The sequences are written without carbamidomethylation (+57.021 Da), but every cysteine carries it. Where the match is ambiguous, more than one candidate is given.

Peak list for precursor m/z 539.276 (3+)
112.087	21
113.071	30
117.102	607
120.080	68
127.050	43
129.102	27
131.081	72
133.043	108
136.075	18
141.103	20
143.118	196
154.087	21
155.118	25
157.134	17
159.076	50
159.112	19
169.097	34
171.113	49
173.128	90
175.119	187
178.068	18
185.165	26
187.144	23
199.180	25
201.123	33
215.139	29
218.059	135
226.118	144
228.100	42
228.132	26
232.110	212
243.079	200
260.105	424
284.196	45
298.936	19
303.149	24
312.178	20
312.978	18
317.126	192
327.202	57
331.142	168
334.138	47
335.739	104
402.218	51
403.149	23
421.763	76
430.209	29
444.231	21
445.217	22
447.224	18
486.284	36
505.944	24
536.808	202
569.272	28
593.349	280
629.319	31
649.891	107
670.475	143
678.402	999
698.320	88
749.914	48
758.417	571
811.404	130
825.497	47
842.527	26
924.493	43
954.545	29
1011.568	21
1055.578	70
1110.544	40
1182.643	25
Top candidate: ASSIFDAIIEEQHR (90%)
PTMs: none | Chemical formula: C70H110N20O24 | Calculated mass: 1614.8002 Da | Matched intensity: 11% | Bond coverage: 8 of 13 | Species: Rhizobium johnstonii | Observed mass: 1614.806 Da
Identified fragments: y1 +R (175.119), y2 +H (312.178), y5 +EEQ (698.320), y6 +I (811.404), y7 +I (924.493), y9 +DA (1110.544), y10++ +F (629.319), b2 +AS (159.076), b3-H2O (228.100), a2 (131.081), imm(R-NH3) (112.087), imm(F) (120.080)

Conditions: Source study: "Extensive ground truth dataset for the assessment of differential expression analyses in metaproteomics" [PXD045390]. For digestion, trypsin was used. MS/MS on Orbitrap Exploris 480, fragmentation by HCD.